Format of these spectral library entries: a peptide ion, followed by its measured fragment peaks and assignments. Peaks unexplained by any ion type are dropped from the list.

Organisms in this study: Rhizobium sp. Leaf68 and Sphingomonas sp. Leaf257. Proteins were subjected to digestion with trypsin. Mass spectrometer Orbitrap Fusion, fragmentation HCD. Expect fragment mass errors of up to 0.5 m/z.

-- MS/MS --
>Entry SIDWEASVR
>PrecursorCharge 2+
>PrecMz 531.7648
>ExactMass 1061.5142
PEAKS
159.1, 7 (imm. W)
173.1, 100 (a2)
175.1, 6 (y1)
201.1, 21 (b2)
274.1, 8 (y2)
316.1, 11 (b3)
361.2, 6 (y3)
432.3, 24 (y4)
433.2, 2 (y4 13C)
474.3, 2 (a4)
502.2, 2 (b4)
543.3, 4 (y5-H2O)
561.3, 31 (y5)
562.3, 3 (y5 13C)
747.4, 28 (y6)
748.3, 6 (y6 13C)
844.5, 2 (y7-H2O)
862.4, 62 (y7)
863.4, 11 (y7 13C)
Estimated probability: 0.99

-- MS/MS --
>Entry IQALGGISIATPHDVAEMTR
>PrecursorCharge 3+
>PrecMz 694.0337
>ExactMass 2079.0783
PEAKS
157.1, 23 (y1-H2O or b3++)
175.1, 21 (y1)
242.2, 100 (b2)
296.2, 24 (b3-NH3)
313.2, 86 (b3)
410.3, 25 (y11+++)
479.8, 36 (y8++)
528.4, 42 (y9++)
614.5, 29 (y11++)
705.4, 23 (y13-H2O++)
714.5, 39 (y13++)
728.4, 26 (b15-H2O++)
828.1, 68 (y16++)
884.6, 25 (y17++)
920.2, 50 (y18++)
1055.6, 77 (y9)
1056.5, 38 (y9 13C)
Estimated probability: 0.99

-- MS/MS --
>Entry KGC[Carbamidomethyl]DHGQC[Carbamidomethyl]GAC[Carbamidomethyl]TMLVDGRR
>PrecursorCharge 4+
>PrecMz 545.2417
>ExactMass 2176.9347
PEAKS
175.1, 17 (y1)
194.7, 39 (y3++)
388.3, 15 (y3)
392.2, 16 (b7++)
554.2, 15 (y9++)
618.5, 42 (y11++)
684.3, 100 (y18+++)
698.5, 46 (y12++)
762.4, 12 (y13++)
791.2, 29 (y14++)
Estimated probability: 0.99

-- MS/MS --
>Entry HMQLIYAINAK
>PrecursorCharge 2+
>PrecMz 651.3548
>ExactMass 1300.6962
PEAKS
129.1, 21 (y1-H2O)
147.1, 33 (y1)
218.2, 20 (y2)
241.1, 18 (a2)
269.1, 100 (b2)
315.2, 14 (y3-NH3)
332.2, 34 (y3)
379.2, 41 (b3-H2O)
393.7, 9 (b6++)
397.2, 15 (b3)
428.4, 13 (y4-NH3)
429.3, 17 (b7++)
445.3, 19 (y4)
510.3, 28 (b4)
516.4, 16 (y5)
623.3, 28 (b5)
679.4, 41 (y6)
786.5, 19 (b6)
792.5, 23 (y7)
857.5, 36 (b7)
858.4, 14 (b7 13C)
905.6, 38 (y8)
970.6, 15 (b8)
1016.6, 26 (y9-NH3)
1033.6, 51 (y9)
1034.6, 15 (y9 13C)
Estimated probability: 0.99